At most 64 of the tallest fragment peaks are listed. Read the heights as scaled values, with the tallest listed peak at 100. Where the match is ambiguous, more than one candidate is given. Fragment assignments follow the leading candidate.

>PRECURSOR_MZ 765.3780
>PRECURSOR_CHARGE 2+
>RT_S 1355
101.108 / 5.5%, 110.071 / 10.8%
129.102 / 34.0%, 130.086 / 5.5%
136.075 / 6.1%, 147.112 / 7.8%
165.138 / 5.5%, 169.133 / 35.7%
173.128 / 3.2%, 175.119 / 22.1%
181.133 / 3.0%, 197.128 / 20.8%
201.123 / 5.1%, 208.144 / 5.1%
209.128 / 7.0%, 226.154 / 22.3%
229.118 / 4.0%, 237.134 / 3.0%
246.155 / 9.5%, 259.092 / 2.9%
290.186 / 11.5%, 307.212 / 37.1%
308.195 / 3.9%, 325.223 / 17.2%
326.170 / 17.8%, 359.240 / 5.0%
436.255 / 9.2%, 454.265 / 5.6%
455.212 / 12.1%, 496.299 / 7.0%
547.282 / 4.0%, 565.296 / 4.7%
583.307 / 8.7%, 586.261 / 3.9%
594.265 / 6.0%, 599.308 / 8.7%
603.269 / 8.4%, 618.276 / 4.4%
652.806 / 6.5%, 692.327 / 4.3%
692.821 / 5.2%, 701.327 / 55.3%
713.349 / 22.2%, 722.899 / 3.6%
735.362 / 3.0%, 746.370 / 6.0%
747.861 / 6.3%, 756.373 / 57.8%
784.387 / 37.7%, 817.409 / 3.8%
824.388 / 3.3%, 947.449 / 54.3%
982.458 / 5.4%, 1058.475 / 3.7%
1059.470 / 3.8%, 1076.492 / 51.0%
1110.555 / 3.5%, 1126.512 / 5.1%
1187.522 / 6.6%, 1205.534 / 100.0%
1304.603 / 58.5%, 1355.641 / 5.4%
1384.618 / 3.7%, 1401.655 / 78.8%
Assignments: y(1) (175.12) | y(2) (246.16) | y(3) (359.24) | y(4) (496.30) | y(5) (599.31) | y(6) (713.35) | y(7) (784.39) | y(8) (947.45) | y(9) (1076.49) | y(10) (1205.53) | y(10)++ (603.27) | y(11) (1304.60) | y(11)++ (652.81) | y(12) (1401.66) | y(12)++ (701.33) | b(2) (226.15) | b(3) (325.22) | b(4) (454.27) | b(5) (583.31) | b(6) (746.37) | b(7) (817.41) | b(10)++ (586.26) | b(12) (1355.64) | y(9)-H2O (1058.48) | y(9)-NH3 (1059.47) | y(10)-H2O (1187.52) | y(10)-H2O++ (594.27) | y(12)-NH3 (1384.62) | y(12)-H2O++ (692.33) | y(12)-NH3++ (692.82) | b(2)-H2O (208.14) | b(2)-NH3 (209.13) | b(3)-H2O (307.21) | b(3)-NH3 (308.20) | b(4)-H2O (436.26) | b(5)-H2O (565.30) | a(1) (101.11) | precursor-H2O++ (756.37) | internal PV-CO (169.13) | internal PV (197.13) | internal VE-CO (201.12) | internal VE (229.12) | internal EE (259.09) | internal PVE (326.17) | internal PVEE (455.21) | internal PVEEY (618.28) | imm. H (110.07) | imm. Y (136.08)
Peptide call: KPVEEYANCHLAR (confidence 99%)
Error: -2.7 ppm
Matched intensity: 89%
Bonds covered: 12 of 12
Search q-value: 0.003
Protein match: Serotransferrin (TF, P02787)
Protein's organism: Homo sapiens
Stretches of unproven order: none

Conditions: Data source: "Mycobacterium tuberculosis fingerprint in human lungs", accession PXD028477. The study's record names Homo sapiens and Mycobacterium tuberculosis H37Rv. Experimental condition: material: exhaled breath condensate; extract: total protein, trypsin digest. For digestion, trypsin was used. Spectrometer: Q Exactive HF-X.